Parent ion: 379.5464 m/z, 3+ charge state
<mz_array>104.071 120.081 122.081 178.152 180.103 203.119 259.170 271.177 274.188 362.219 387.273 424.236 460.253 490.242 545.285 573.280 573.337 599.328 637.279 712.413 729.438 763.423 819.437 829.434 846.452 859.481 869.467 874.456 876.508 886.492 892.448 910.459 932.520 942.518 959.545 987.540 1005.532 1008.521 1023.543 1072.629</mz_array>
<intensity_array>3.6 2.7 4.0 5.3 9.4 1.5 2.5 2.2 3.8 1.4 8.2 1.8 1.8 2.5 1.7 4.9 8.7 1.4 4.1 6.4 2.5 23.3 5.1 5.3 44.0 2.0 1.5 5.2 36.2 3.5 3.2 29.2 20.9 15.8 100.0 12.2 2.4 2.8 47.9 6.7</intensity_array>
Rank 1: IM(ox)FRGEVRL, confident
Mods: oxidation on M2 | Formula: C50H85N15O13S | Theoretical neutral mass: 1135.6172 Da | Mass error: +0.2 ppm | Cleavages seen: 6 of 8 | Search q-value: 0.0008 | Order not shown by the fragments: G5-E6, V7-R8
Labelled peaks:
y_3+	387.273
y_5+	573.337
y_6+	729.438
y_7+	876.508
y_8+	1023.543
b_8+	1005.532
y_2-NH3+	271.177
y_6-NH3+	712.413
y_7-NH3+	859.481
y_8-CH4SO+	959.545
internal FRGE	490.242
imm F	120.081

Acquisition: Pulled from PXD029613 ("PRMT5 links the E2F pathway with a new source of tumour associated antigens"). Sample source (organism): Homo sapiens. Immunopeptidomics of HLA class I peptides from HCT116 colon cancer cells treated with the PRMT5 inhibitor T1-44 or DMSO vehicle. The aim is to find retained-intron-derived peptides presented on MHC class I after PRMT5 inhibition. Experimental condition: strain: HCT116; material: colon cancer cells. Keep in mind that nobody digested this sample with a protease before measuring it. The instrument used was Orbitrap Fusion Lumos.